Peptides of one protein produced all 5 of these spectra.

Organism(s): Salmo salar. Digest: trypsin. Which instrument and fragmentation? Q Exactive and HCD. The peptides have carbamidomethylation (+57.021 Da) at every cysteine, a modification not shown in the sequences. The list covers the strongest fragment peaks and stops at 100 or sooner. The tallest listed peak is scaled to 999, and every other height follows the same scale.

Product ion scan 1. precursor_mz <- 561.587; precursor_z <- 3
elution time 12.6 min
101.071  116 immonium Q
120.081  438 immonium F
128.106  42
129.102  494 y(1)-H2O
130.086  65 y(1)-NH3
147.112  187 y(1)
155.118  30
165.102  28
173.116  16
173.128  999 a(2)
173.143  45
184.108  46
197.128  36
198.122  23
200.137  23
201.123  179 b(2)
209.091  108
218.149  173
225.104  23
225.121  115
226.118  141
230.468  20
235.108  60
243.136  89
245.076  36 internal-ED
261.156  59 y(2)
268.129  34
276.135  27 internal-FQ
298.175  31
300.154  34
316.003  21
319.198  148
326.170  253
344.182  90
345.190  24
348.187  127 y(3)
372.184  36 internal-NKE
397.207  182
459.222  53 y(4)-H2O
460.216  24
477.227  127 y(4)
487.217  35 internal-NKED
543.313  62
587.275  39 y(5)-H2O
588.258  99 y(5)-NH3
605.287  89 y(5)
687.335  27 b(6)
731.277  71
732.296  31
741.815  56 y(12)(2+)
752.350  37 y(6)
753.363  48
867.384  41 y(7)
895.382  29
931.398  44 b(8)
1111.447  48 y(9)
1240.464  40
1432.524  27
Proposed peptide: TVNKEDEDFQESNK, probability 99%

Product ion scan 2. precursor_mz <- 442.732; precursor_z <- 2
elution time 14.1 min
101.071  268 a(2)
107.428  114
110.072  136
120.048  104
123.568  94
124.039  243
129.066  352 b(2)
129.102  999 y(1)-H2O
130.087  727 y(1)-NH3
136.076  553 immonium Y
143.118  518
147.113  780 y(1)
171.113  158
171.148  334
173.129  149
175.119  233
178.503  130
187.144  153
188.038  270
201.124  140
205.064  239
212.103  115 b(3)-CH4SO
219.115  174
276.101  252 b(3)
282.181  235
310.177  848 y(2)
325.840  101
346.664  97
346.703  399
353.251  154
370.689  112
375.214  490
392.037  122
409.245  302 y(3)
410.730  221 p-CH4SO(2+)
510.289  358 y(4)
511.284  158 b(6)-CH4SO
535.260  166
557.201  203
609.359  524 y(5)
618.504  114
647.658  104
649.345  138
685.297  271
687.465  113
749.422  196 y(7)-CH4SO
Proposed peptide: AGM[Oxidation]VTVYK, probability 99%

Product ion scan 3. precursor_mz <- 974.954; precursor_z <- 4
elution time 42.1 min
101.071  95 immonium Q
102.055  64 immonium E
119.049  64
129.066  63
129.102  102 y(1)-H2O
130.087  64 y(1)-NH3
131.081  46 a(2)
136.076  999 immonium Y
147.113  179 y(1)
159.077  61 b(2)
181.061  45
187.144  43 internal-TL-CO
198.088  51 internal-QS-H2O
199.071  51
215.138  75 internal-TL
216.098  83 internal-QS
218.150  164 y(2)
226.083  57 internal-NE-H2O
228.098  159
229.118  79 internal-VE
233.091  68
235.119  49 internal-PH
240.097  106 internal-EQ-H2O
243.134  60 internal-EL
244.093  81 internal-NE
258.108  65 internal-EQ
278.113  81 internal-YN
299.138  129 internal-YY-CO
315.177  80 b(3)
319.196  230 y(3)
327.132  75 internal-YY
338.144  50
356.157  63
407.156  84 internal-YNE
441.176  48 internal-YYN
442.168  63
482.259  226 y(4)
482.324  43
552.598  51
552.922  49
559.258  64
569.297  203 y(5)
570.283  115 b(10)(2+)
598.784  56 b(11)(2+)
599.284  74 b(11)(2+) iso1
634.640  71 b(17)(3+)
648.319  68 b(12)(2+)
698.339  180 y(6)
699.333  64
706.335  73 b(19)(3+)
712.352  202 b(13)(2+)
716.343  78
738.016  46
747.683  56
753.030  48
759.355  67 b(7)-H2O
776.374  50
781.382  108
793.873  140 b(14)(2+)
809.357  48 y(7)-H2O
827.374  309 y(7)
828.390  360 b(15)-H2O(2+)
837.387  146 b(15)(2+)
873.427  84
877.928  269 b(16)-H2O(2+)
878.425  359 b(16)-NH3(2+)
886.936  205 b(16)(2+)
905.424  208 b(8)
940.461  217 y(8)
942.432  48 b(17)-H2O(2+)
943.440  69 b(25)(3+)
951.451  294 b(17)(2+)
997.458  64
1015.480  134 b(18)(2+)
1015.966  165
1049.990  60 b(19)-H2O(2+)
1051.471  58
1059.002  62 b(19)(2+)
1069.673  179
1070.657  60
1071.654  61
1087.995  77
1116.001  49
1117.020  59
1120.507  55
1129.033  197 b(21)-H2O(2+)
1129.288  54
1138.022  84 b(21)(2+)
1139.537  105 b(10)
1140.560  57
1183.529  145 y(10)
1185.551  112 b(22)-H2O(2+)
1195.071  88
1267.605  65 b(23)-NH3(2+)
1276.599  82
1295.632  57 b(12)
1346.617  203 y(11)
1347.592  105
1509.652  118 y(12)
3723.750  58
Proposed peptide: ASRPFSMQPHGVQYSVEQSGTLYYNELEESYTAK, probability 99%

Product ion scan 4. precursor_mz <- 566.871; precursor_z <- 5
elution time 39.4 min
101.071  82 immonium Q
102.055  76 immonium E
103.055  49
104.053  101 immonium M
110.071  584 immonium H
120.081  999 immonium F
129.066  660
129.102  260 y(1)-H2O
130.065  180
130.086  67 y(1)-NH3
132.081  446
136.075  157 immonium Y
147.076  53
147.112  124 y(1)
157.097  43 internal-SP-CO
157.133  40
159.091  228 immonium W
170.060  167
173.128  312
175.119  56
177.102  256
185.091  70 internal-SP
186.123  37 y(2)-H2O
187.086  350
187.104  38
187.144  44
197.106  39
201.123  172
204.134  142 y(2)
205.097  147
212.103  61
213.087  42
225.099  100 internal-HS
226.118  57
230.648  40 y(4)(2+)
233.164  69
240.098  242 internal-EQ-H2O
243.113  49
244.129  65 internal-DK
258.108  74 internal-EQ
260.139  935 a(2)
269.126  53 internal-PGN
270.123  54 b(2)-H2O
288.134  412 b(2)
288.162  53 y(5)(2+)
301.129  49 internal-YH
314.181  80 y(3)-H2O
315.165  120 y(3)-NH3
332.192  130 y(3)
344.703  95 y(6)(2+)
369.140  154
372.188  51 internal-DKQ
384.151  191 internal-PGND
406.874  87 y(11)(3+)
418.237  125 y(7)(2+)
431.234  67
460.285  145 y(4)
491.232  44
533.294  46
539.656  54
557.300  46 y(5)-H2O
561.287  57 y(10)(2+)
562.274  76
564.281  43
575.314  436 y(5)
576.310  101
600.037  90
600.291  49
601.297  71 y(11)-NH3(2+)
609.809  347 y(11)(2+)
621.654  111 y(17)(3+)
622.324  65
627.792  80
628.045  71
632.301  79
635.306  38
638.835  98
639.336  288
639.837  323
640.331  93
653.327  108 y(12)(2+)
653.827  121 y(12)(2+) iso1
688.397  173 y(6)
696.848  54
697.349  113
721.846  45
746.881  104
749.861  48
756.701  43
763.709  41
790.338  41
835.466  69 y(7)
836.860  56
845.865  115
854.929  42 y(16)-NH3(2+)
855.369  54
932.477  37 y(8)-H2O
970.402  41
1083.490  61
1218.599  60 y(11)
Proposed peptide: TWEQEMYHGLIHSPGNDFIDKQGK, probability 99%

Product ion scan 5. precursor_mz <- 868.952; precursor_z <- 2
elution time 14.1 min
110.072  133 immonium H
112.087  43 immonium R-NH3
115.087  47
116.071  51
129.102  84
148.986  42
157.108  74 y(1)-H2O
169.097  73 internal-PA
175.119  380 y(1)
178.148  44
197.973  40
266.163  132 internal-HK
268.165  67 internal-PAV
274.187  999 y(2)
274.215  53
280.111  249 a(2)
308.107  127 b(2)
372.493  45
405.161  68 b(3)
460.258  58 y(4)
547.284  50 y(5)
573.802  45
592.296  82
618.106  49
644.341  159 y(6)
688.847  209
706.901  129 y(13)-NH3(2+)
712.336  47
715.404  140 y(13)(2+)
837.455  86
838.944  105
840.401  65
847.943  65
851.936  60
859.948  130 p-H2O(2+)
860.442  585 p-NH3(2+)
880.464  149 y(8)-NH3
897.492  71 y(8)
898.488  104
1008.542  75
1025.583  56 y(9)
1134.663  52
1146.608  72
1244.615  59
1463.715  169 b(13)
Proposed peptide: CFPAVHKPRPSGEVR, probability 99%

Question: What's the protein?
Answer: ferroxidase (cp, A0A1S3KL83).

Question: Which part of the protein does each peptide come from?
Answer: CFPAVHKPRPSGEVR (401-415), ASRPFSMQPHGVQYSVEQSGTLYYNELEESYTAK (511-544), TVNKEDEDFQESNK (660-673), TWEQEMYHGLIHSPGNDFIDKQGK (804-827), AGMVTVYK (1104-1111).

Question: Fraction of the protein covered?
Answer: covered=95; length=1122 residues; coverage=8%